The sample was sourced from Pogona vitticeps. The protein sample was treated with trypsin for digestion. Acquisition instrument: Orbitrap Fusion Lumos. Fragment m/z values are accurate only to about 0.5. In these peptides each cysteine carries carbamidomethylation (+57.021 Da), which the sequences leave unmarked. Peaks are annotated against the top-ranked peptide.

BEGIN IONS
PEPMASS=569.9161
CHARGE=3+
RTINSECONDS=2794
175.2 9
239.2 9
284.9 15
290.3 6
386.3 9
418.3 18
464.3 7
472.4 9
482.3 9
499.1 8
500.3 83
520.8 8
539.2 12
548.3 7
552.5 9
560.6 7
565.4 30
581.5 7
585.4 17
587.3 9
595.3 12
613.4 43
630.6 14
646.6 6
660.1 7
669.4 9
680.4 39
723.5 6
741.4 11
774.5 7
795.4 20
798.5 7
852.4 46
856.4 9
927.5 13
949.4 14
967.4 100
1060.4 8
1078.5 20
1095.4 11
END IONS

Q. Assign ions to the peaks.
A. 175.2: y1; 239.2: b2; 290.3: y2; 386.3: b3; 418.3: y3; 472.4: a4; 482.3: b4-H2O; 500.3: b4; 565.4: y4; 585.4: a5; 595.3: b5-H2O; 613.4: b5; 680.4: y5; 723.5: b6-H2O; 741.4: b6; 795.4: y6; 852.4: y7; 856.4: b7; 949.4: y8-H2O; 967.4: y8; 1078.5: y9-NH3; 1095.4: y9

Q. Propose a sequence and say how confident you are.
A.
1. HTFNIQDGDDFQDR	99%

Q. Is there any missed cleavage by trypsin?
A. There are none.

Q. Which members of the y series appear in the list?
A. y1, y2, y3, y4, y5, y6, y7, y8 and y9.